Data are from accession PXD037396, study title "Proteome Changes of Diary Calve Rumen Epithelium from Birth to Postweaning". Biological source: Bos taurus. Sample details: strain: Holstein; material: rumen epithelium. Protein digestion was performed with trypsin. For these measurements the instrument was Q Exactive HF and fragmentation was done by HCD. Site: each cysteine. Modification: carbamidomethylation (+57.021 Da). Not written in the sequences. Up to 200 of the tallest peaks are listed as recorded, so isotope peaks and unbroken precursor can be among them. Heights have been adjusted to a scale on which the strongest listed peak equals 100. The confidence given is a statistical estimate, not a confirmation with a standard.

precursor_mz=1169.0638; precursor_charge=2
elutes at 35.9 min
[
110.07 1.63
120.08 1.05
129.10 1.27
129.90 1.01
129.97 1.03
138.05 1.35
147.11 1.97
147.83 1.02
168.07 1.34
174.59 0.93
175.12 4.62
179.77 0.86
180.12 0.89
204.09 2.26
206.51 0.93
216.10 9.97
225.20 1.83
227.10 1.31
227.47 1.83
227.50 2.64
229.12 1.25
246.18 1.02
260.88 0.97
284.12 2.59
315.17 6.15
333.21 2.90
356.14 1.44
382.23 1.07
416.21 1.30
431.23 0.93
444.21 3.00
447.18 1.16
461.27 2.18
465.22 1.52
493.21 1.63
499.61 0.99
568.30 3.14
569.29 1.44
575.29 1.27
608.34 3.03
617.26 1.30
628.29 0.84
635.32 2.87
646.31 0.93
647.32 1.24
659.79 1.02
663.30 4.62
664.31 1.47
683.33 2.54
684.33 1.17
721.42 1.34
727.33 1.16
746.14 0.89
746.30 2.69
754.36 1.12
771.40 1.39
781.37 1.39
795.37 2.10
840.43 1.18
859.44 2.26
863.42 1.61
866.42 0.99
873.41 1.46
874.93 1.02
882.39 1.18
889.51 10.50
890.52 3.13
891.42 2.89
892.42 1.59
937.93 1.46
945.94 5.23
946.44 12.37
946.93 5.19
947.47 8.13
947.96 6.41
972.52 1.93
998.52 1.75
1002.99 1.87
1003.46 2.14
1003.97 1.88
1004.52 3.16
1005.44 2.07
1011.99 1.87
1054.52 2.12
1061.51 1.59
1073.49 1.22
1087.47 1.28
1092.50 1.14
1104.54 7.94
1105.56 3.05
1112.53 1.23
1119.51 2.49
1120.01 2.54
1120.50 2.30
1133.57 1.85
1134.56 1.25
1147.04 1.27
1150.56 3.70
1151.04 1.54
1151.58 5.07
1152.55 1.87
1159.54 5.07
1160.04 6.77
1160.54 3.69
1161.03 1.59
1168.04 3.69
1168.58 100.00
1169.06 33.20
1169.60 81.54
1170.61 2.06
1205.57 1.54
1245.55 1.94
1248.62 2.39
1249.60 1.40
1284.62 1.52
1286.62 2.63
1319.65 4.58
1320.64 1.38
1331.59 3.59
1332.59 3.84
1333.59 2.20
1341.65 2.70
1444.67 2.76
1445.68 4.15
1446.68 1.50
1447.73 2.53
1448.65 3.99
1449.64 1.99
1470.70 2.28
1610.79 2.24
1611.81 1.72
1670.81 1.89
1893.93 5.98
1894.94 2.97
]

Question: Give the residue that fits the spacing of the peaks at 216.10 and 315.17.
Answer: The difference is 99.07, which corresponds to valine (V), residue mass 99.07.

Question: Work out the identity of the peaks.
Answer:
147.11,y(1) +K
246.18,y(2) +V
333.21,y(3) +S
461.27,y(4) +Q
608.34,y(5) +F
721.42,y(6) +L
889.51,y(8) +PA
1133.57,y(10) +ED
1248.62,y(11) +D
1319.65,y(12) +A
1447.73,y(13) +K
1610.79,y(14) +Y
863.42,y(15) 2+ +D
1893.93,y(17) +PA
947.47,y(17) 2+
1011.99,y(18) 2+ +E
1061.51,y(19) 2+ +V
216.10,b(2) +SQ
315.17,b(3) +V
444.21,b(4) +E
727.33,b(7) +PAD
129.10,y(1)-H2O
1002.99,y(18)-H2O 2+
1003.46,y(18)-NH3 2+
416.21,a(4)
284.12,int. PAD
447.18,int. PADY
120.08,immonium F
890.52,y(8) 13C
947.96,y(17) 2+ 13C
1003.97,y(18)-NH3 2+ 13C
1611.81,y(14) 13C
1894.94,y(17) 13C

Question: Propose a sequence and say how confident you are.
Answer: SQVEPADYKADEDPALFQSVK
Posterior probability: 0.99
Competing matches: none in contention